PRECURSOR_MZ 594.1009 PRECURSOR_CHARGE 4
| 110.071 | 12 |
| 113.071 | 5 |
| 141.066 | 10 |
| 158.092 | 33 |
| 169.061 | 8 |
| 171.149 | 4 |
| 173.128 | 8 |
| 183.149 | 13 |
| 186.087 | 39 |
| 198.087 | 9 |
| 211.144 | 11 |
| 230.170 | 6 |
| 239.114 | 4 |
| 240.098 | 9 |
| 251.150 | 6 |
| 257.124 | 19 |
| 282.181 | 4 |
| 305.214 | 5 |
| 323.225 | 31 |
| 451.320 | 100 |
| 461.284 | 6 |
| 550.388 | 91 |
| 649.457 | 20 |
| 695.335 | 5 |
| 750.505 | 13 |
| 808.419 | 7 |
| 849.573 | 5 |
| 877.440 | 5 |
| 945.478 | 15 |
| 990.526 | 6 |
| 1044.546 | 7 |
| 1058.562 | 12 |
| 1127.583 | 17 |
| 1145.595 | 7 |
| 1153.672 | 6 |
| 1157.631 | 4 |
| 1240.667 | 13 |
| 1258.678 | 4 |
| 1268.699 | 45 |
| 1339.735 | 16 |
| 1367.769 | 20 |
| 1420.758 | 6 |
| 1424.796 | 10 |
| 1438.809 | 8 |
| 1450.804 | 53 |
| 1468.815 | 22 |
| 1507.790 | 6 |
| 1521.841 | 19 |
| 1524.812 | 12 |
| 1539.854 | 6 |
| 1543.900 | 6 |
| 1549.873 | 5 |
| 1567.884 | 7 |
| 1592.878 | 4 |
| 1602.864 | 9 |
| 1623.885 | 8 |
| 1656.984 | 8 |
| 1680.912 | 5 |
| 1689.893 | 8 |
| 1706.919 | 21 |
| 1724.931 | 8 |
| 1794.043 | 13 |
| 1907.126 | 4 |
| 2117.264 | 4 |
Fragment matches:
y1: 451.320
y2: 550.388
b14-H2O: 1706.919
y3: 649.457
y4: 750.505
immonium H: 110.071
b12: 1524.812
b13: 1623.885
b14: 1724.931
internal PILH: 461.284
b12-NH3: 1507.790
whole tag: 305.214
y5: 849.573
internal API: 282.181
Top hit: [+304.2071]-NAAPILHLSGMDVTVVK[+304.2071] (confidence 90%)
Chemical formula: C94[13C]14H183N23[15N]4O29S
Error: -0.1 ppm
Bond coverage: 5 of 16
Neutral mass: 2372.374 Da

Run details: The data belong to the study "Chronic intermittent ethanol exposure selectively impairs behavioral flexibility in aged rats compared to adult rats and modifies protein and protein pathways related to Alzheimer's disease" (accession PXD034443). organism=Rattus norvegicus. The protease here was trypsin. For these measurements the instrument was Q Exactive HF.